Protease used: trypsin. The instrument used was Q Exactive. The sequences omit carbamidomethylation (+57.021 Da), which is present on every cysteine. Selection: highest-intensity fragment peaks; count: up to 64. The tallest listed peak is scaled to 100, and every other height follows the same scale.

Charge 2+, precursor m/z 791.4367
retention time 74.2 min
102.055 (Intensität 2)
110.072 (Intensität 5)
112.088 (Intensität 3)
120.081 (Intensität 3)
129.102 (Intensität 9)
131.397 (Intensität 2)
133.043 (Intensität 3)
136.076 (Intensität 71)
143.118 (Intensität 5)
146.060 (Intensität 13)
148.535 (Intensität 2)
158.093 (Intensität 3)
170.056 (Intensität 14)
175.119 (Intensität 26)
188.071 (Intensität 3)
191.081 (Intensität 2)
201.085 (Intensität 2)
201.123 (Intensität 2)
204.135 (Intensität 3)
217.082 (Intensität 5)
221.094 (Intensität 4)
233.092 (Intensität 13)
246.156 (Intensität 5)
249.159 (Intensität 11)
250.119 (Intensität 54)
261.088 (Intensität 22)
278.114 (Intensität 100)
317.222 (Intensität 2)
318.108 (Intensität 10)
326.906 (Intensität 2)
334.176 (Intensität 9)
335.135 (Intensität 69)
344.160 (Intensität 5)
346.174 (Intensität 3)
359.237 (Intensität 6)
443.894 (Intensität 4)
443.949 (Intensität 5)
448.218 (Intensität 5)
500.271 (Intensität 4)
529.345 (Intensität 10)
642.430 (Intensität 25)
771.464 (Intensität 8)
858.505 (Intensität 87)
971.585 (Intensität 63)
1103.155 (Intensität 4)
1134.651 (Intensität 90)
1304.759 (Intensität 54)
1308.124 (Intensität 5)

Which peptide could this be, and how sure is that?
NYGLYISELGLLAR
Confidence: 99%
Alternative assignments: n/a

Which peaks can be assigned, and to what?
b2 = 278.11; y10 = 1134.65; y8 = 858.51; immonium Y = 136.08; b3 = 335.14; y9 = 971.59; a2 = 250.12; y12 = 1304.76; y1 = 175.12; y6 = 642.43; b2-NH3 = 261.09; y5 = 529.35; b3-NH3 = 318.11; internal-YGL = 334.18; y7 = 771.46; y3 = 359.24; b4 = 448.22; y2 = 246.16; internal-SE = 217.08; internal-YG = 221.09; y1-NH3 = 158.09; immonium R-NH3 = 112.09; immonium E = 102.06; internal-IS = 201.12

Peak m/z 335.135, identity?
It is b3 at m/z 335.135: the first 3 residues (NYG), charge 1+.

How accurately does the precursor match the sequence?
The mass error is +1.6 ppm, as the calculated m/z is 791.4354.

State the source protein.
Thiol peroxidase (FUT82_11250, A0AAE6IV94, Treponema phagedenis), residues 114 to 127; number of other genes with the same peptide: 1.

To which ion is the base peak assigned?
That's b2 at m/z 278.114, in other words the first 2 residues (NY), charge 1+.